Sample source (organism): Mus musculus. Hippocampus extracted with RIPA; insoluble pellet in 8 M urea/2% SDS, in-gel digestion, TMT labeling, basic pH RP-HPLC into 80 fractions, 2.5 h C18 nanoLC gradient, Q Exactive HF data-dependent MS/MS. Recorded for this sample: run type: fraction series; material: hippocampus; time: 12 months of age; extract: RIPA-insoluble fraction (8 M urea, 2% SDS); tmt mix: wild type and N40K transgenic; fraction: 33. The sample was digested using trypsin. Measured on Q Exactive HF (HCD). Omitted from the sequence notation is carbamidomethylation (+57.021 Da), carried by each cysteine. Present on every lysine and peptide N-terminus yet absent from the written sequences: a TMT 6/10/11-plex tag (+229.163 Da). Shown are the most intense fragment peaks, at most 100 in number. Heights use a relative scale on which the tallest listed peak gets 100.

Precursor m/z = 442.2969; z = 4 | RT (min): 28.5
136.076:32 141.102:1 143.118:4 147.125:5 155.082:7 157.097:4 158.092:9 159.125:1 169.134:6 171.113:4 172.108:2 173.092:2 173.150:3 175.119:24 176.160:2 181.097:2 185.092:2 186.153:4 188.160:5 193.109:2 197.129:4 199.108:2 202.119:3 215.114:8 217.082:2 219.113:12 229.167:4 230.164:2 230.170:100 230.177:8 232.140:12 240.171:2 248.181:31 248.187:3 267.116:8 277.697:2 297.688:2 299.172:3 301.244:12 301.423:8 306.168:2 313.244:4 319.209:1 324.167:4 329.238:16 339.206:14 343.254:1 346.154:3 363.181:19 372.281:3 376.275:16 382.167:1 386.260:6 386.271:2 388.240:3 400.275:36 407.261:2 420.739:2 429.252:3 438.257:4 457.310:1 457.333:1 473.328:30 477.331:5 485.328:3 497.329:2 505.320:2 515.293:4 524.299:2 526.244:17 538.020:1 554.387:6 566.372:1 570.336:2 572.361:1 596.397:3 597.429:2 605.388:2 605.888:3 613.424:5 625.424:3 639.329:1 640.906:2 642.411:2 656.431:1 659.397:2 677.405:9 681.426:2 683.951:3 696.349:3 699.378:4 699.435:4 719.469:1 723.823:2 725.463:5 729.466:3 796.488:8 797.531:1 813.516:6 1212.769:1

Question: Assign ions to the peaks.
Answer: 376.275 (y1 +K), 473.328 (y2 +P), 813.516 (y5 +PSR), 407.261 (y5^2), 683.951 (y8^2 +PVK), 719.469 (y9^2 +A), 329.238 (b1 +V), 400.275 (b2 +A), 497.329 (b3 +P), 596.397 (b4 +V), 477.331 (b5^2 +K), 699.435 (y4-17), 796.488 (y5-17), 301.244 (a1), 372.281 (a2), 554.387 (PVK internal), 625.424 (APVK internal), 230.170 (cleaved tag)

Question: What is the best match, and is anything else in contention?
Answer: VAPVKPSRPK (prob. 99%)

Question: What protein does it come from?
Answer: Capping protein-inhibiting regulator of actin dynamics (Cracd, Q5PR69), residues 119 to 128.

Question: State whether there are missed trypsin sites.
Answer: Missed cleavages: none.

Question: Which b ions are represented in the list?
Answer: b1, b2, b3, b4 and b5.

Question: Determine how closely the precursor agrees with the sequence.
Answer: m/z calculated: 442.2959. Resulting error: +2.2 ppm.